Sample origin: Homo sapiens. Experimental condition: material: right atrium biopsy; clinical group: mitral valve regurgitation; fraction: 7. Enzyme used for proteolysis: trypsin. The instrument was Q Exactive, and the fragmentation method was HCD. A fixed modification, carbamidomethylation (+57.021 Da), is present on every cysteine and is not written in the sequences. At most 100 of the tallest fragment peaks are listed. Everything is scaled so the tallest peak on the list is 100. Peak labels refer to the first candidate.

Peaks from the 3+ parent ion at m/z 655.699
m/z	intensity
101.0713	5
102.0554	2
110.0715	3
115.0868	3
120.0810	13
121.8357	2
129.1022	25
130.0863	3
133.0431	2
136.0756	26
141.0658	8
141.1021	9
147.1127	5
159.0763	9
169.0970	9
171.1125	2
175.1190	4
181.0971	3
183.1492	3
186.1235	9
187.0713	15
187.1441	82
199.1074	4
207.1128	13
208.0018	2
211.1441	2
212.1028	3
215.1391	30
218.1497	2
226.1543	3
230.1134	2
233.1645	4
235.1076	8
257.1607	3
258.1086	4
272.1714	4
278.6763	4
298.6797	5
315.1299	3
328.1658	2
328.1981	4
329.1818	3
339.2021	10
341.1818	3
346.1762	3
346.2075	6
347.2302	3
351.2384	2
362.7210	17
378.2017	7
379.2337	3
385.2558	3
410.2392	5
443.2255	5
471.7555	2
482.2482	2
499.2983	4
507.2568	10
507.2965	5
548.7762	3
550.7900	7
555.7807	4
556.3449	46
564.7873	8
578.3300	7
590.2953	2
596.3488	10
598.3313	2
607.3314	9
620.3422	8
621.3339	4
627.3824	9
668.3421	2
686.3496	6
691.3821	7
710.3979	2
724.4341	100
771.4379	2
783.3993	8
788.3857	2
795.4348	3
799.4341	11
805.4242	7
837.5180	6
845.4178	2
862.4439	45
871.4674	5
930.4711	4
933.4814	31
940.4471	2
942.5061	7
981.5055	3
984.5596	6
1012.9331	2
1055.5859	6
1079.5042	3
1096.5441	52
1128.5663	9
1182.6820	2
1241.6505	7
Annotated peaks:
y_1 147.1127
y_2 218.1497
y_3 346.2075
y_5 556.3449
y_5++ 278.6763
y_6 627.3824
y_7 724.4341
y_7++ 362.7210
y_8 837.5180
y_11 1182.6820
b_2 187.0713
b_3 258.1086
b_4 315.1299
b_5 443.2255
b_8 783.3993
b_10 981.5055
b_11 1128.5663
b_11++ 564.7873
b_12 1241.6505
b_12++ 621.3339
y_1-H2O 129.1022
y_1-NH3 130.0863
y_3-H2O 328.1981
y_3-NH3 329.1818
b_9-H2O 862.4439
b_10-H2O++ 482.2482
b_11-H2O++ 555.7807
a_2 159.0763
a_3 230.1134
int AGK 257.1607
int PTF-H2O 328.1658
int PIQ 339.2021
int PKD 341.1818
int PTF 346.1762
int IPAP 379.2337
int APIQ 410.2392
int PAPIQA 578.3300
int PKDPTF 686.3496
imm Q 101.0713
imm F 120.0810
Peptide: AN(+0.98)AGKPKDPTFIPAPIQAK
Probability: 98%
Chemical formula: C90H145N23O26 | Cleavages seen: 13 of 18 | Stretches of unproven order: A1-N2, P6-D8, P9-T10, P15-I16